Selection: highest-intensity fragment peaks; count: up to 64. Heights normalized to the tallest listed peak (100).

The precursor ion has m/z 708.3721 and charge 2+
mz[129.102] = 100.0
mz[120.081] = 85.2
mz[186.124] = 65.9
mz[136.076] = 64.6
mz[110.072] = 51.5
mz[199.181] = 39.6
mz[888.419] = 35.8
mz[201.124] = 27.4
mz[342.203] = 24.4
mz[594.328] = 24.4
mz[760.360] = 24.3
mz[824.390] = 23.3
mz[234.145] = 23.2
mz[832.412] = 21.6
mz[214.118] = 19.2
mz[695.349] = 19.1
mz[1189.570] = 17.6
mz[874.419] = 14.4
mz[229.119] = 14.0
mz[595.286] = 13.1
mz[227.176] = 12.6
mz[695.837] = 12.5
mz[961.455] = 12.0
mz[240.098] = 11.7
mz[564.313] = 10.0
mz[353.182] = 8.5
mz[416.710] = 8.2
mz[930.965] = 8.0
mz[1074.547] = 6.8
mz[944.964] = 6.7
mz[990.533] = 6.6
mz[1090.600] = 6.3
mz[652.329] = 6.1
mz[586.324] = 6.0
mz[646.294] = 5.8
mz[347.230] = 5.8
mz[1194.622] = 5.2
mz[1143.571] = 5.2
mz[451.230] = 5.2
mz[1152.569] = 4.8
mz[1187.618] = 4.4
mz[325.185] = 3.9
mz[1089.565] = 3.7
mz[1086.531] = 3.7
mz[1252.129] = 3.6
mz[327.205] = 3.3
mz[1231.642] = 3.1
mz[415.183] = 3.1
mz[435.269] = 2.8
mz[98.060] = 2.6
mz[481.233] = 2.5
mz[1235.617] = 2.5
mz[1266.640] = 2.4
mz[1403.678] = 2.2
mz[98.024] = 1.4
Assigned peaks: 110.072 imm. H; 120.081 imm. F; 199.181 a2; 227.176 b2; 342.203 b3; 416.710 y6++; 451.230 y3; 481.233 y7++; 564.313 y4; 595.286 y9++; 695.349 y5; 832.412 y6; 961.455 y7; 1074.547 y8; 1189.570 y9
Best hit: LIDLEHMLFER (prob. 0.99)
Elemental formula: C64H102N16O18S
Precursor mass error: +1.3 ppm
Share of listed intensity explained: 36%
From protein: E3 ubiquitin-protein ligase RNF168 (Rnf168, Q80XJ2)
Residues: 428-438
Residues the ladder does not order: F9-R11

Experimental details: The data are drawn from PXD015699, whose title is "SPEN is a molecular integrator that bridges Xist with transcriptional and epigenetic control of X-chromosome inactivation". Sample source (organism): Mus musculus. Digest: trypsin. MS instrument: Q Exactive HF-X | fragmentation: HCD.